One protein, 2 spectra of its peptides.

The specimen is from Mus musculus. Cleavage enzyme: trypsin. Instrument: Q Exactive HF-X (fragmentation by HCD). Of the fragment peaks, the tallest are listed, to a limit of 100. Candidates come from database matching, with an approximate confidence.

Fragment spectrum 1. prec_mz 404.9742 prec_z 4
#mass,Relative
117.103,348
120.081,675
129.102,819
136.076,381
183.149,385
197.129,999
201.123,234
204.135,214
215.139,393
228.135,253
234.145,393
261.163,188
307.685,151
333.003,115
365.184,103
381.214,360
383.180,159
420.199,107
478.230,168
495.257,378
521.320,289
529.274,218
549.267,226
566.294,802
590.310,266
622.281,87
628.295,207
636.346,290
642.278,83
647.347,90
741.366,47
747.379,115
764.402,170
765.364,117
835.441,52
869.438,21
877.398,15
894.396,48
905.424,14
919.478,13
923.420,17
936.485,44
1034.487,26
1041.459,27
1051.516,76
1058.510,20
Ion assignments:
- y4, 521.320
- y4++, 261.163
- y5, 636.346
- y6, 764.402
- y7, 835.441
- y8, 936.485
- y9, 1051.516
- y10++, 590.310
- b2, 228.135
- y1-H2O, 129.102
- y2-NH3, 201.123
- y6-NH3, 747.379
- y9-NH3, 1034.487
- Imm-F, 120.081
Candidates, best first:
1. VQPIKDTAQDFRAK	confident

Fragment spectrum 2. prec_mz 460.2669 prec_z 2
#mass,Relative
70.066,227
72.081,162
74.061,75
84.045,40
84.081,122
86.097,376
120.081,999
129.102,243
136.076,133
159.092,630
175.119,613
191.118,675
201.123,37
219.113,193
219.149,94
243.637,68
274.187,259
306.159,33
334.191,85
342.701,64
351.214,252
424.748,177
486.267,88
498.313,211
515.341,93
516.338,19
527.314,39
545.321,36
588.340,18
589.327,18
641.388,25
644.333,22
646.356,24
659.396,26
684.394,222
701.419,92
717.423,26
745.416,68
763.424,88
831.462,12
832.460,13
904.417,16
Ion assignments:
- y1, 175.119
- y4, 515.341
- y5, 701.419
- y5++, 351.214
- y6++, 424.748
- b2, 219.113
- b6, 745.416
- y4-NH3, 498.313
- y5-NH3, 684.394
- y5-NH3++, 342.701
- y6-NH3, 831.462
- a2, 191.118
- a6, 717.423
- Imm-L/I, 86.097
- Imm-F, 120.081
- Imm-W, 159.092
- y6-NH3 M+1, 832.460
Candidates, best first:
1. AFWALRR	fairly confident

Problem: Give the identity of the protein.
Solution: E3 ubiquitin-protein ligase TRIM35 (Trim35, Q8C006).

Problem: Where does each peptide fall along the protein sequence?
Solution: VQPIKDTAQDFRAK (134-147), AFWALRR (161-167).

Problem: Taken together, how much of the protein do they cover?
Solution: 4% of the sequence (21 out of 501 residues).